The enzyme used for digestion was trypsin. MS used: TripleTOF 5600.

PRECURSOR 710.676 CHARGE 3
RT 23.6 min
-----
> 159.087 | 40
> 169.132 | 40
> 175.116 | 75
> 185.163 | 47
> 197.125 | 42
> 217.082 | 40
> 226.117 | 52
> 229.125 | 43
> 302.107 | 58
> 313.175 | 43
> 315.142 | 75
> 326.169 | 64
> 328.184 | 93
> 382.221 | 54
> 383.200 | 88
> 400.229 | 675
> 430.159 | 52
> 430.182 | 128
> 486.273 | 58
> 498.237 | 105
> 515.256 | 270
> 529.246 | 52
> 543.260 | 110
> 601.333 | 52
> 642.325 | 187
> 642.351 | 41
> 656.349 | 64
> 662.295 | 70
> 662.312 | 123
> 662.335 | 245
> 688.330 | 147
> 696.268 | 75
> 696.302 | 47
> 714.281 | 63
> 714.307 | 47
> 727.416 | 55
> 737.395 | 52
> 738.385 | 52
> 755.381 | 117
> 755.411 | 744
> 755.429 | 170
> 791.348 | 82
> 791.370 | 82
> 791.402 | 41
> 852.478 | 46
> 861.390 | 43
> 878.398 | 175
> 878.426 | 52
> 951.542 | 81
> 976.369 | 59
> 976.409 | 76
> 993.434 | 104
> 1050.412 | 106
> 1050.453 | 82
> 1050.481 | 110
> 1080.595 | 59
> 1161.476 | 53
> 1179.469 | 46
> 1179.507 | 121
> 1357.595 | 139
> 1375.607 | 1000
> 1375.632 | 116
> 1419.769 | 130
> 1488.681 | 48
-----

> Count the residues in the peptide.
Residues: 18.

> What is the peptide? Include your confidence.
LVDWQIPVEGDSEFDPQR (confidence 0.99)

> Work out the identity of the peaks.
y_12 at 1375.61; b_6 at 755.41; y_3 at 400.23; y_4 at 515.26; y_5 at 662.34; b_5 at 642.33; y_7 at 878.40; y_12-H2O at 1357.60; y_10 at 1179.51; internal-DWQI at 543.26; y_4-NH3 at 498.24; y_8 at 993.43; b_3 at 328.18; y_3-NH3 at 383.20; y_6 at 791.37; y_9 at 1050.45; b_8 at 951.54; y_8-NH3 at 976.41; y_1 at 175.12; internal-PVE at 326.17; a_6 at 727.42; y_3-H2O at 382.22; y_10-H2O at 1161.48; internal-PQ at 226.12; b_6-H2O at 737.40; b_6-NH3 at 738.39; y_13 at 1488.68; a_2 at 185.16; b_7 at 852.48; y_7-NH3 at 861.39; internal-SE at 217.08